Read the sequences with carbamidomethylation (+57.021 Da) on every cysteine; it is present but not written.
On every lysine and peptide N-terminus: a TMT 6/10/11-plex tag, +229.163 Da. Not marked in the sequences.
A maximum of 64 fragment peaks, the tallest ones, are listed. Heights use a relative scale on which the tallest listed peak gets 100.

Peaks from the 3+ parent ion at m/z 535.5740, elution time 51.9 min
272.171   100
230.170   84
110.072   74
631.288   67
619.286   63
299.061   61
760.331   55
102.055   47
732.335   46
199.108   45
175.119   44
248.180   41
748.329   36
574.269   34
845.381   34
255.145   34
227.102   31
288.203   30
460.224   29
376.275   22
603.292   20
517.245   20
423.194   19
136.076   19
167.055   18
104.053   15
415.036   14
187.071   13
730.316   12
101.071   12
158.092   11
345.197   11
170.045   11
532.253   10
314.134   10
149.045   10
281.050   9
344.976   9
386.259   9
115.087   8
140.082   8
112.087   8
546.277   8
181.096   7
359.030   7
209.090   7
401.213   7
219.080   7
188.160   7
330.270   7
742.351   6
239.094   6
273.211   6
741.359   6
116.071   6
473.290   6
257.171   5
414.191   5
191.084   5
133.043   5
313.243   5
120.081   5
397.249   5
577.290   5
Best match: DDGGGEPESMEPR
Reliability: very strong, 99%
Alternative assignments: -
Chemical formula: C61[13C]4H102N17[15N]O27S | Calculated mass: 1603.6987 Da | Precursor error: +0.9 ppm | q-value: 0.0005 | Protein match: Serpin family D member 1 (SERPIND1, F6R4P6) | Species: Bos taurus | Order not fixed by the main ion series: none
What each peak is: Imm-E 102.055, Imm-M 104.053, Imm-R-NH3 112.087, y1-NH3 158.092, y1 175.119, internal GE 187.071, internal SM-CO 191.084, internal EP-CO 199.108, internal EP-H2O 209.090, internal SM 219.080, internal EP 227.102, tag ion 230.170, y2-NH3 255.145, y2 272.171, internal PES 314.134, b1 345.197, y3 401.213, y7-H2O++ 414.191, y7++ 423.194, b2 460.224, b3 517.245, y4 532.253, b4 574.269, a5 603.292, y5 619.286, b5 631.288, y6-H2O 730.316, a6 732.335, y6 748.329, b6 760.331, y7 845.381

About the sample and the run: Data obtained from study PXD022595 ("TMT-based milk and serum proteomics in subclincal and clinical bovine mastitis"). The sample was prepared from Bos taurus. Conditions of this sample: material: serum. Proteolysis was carried out with trypsin. Instrument used: Q Exactive.